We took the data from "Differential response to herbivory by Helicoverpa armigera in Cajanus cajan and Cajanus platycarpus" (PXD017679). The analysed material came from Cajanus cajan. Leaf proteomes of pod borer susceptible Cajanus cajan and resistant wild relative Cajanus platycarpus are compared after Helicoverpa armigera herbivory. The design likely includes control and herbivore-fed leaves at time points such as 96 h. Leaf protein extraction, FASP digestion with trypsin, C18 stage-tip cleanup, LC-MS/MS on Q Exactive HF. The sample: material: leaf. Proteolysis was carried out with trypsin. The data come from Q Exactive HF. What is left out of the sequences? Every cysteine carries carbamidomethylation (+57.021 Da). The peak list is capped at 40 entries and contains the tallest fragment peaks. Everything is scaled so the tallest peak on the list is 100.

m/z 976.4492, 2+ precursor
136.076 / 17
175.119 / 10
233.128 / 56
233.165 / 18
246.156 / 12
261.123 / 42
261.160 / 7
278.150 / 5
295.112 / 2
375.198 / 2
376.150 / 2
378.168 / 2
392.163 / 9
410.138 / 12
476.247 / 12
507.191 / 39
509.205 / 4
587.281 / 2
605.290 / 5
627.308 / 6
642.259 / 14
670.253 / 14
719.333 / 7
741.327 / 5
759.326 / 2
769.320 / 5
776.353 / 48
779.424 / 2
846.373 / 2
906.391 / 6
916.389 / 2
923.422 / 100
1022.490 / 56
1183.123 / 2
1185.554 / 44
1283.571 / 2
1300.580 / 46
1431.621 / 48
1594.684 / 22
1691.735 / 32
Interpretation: FLPYMDYVFGNETEAR (0.99)
Formula: C90H126N20O27S | Calculated mass: 1950.8822 Da | Precursor mass error: +0.8 ppm | Matched intensity: 95% | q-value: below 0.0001 | Residues the ladder does not order: F1-L2
Fragment assignments: imm. Y = 136.08 | y1 = 175.12 | int PY-CO = 233.13 | a2 = 233.17 | y2 = 246.16 | int PY = 261.12 | b2 = 261.16 | int YM = 295.11 | y3 = 375.20 | int DYV = 378.17 | int PYM = 392.16 | int YMD = 410.14 | y4 = 476.25 | int PYMD = 507.19 | int MDYV = 509.21 | y5-H2O = 587.28 | y5 = 605.29 | int PYMDY = 670.25 | y6 = 719.33 | y7-NH3 = 759.33 | int PYMDYV = 769.32 | y7 = 776.35 | y14^2+ = 846.37 | y8-NH3 = 906.39 | y8 = 923.42 | y9 = 1022.49 | y10 = 1185.55 | y11 = 1300.58 | y12 = 1431.62 | y13 = 1594.68 | y14 = 1691.74